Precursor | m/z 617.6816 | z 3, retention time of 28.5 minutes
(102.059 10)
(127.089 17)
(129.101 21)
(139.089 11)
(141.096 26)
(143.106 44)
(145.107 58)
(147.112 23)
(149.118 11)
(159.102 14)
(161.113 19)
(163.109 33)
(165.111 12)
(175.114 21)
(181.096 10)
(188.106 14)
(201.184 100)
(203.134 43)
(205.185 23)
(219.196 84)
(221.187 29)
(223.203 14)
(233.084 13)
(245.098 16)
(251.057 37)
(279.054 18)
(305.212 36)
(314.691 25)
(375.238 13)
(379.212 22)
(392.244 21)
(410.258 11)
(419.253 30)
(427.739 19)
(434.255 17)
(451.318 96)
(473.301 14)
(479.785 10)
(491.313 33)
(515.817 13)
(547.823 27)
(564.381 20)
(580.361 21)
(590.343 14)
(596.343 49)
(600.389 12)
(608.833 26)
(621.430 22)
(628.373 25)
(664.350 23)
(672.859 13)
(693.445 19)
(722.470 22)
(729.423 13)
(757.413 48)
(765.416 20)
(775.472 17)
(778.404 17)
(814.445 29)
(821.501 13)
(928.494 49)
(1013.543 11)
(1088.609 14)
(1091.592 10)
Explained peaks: 451.318 [y1] | 757.413 [b4] | 305.212 [cleaved tag] | 491.313 [b2] | 547.823 [y7++] | 628.373 [b3] | 314.691 [b3++] | 379.212 [b4++] | 722.470 [y4] | 621.430 [y3] | 392.244 [b1] | 427.739 [b5++] | 473.301 [b2-H2O] | 729.423 [a4] | 515.817 [y7-CH4SO++] | 600.389 [a3]
Peptide candidates:
1. [+304.2054]-SVHEPM[+15.9949]QTGLK[+304.2054] (confidence 99%)
Elemental formula: C66[13C]14H135N21[15N]2O24S
Calculated mass: 1850.0181 Da
Matched intensity: 28%
Backbone bonds with an ion: 8 of 10
Observed mass: 1850.023 Da
Order not fixed by the main ion series: M6-Q7, G9-L10

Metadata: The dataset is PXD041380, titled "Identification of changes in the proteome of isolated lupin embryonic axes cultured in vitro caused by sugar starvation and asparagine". Organisms in this study: Lupinus albus and Lupinus mutabilis. The sample: material: embryonic axes; time: 96 h in vitro culture; medium: Heller medium. Proteins were proteolysed with trypsin. Instrument | Q Exactive.